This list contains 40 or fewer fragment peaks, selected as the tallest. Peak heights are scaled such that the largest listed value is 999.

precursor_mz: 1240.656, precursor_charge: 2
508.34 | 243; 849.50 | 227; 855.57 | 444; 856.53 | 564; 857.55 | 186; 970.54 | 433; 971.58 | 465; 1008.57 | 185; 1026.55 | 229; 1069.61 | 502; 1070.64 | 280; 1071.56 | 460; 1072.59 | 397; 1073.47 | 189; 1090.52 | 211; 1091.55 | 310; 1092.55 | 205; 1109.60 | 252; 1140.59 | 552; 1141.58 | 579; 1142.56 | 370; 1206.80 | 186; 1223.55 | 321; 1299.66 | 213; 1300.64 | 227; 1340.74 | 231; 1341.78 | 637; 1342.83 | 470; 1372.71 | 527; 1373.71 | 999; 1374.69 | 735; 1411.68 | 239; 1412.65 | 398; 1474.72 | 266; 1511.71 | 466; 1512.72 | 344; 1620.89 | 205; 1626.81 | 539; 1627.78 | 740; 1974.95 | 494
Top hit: (tmtpro)-ELGEEYDSALVDSFLGK(tmtpro) [90%]
Chemical formula: C99[13C]14H176N20[15N]4O37
Calculated mass: 2479.2979 Da
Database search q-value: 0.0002
From protein: Integral membrane protein (KY5_3272, A0A291Q916)
Residues: 21-37
Precursor neutral mass: 2479.297 Da
Explained peaks:
508.34: y(2)
855.57: y(5)
970.54: y(6)
1008.57: b(6)-NH3
1069.61: y(7)
1070.64: y(7) isotope
1140.59: b(7)
1340.74: y(10)
1411.68: b(10)

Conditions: The sample was sourced from Streptomyces formicae. Experimental condition: material: whole-cell biomass; medium: SFM agar; time: 5 days growth. The protease here was trypsin. How were the spectra acquired? On Orbitrap Eclipse, using CID. Expect fragment mass errors of up to 0.5 m/z.